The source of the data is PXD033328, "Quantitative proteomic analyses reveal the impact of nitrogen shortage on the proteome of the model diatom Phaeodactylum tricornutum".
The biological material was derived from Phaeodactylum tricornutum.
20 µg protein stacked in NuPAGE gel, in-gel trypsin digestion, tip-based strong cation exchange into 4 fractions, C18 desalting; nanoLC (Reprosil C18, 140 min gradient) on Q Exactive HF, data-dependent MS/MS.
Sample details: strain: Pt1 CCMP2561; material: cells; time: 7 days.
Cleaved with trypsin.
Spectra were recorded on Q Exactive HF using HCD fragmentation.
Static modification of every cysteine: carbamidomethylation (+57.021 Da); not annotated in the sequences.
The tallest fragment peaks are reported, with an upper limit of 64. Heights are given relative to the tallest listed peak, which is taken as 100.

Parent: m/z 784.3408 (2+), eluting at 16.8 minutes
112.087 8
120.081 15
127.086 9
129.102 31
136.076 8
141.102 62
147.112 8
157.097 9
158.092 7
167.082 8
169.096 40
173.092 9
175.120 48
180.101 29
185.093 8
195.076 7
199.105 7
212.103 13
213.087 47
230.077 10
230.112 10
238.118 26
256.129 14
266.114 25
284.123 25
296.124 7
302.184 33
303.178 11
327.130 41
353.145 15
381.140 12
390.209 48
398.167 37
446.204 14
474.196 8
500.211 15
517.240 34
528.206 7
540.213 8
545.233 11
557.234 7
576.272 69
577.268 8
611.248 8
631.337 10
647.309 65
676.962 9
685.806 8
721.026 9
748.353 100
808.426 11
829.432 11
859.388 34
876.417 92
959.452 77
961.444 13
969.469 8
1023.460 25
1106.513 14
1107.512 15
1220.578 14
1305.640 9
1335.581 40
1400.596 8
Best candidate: APDNFM(+15.99)QTAGESGAR
Assignment confidence: almost certain
PTMs: oxidation on M6 | Calculated monoisotopic mass: 1566.6733 Da | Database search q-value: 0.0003 | Precursor neutral mass: 1566.667 Da | Residues the ladder does not order: A1-P2, G10-E11, G13-A14
Explained peaks:
m/z 112.087: imm(R-NH3)
m/z 120.081: imm(F)
m/z 141.102: a2
m/z 158.092: y1-NH3
m/z 169.096: b2
m/z 173.092: internal TA
m/z 175.120: y1
m/z 185.093: internal PD-CO
m/z 212.103: internal QT-H2O
m/z 213.087: internal PD
m/z 230.077: internal DN
m/z 230.112: internal QT
m/z 256.129: a3
m/z 266.114: b3-H2O
m/z 284.123: b3
m/z 303.178: y3
m/z 327.130: internal PDN
m/z 381.140: b4-NH3
m/z 390.209: y4
m/z 398.167: b4
m/z 474.196: internal PDNF
m/z 517.240: a5
m/z 528.206: b5-NH3
m/z 545.233: b5
m/z 576.272: y6
m/z 647.309: y7
m/z 748.353: y8
m/z 859.388: y9-NH3
m/z 876.417: y9
m/z 959.452: y10-CH4SO
m/z 1023.460: y10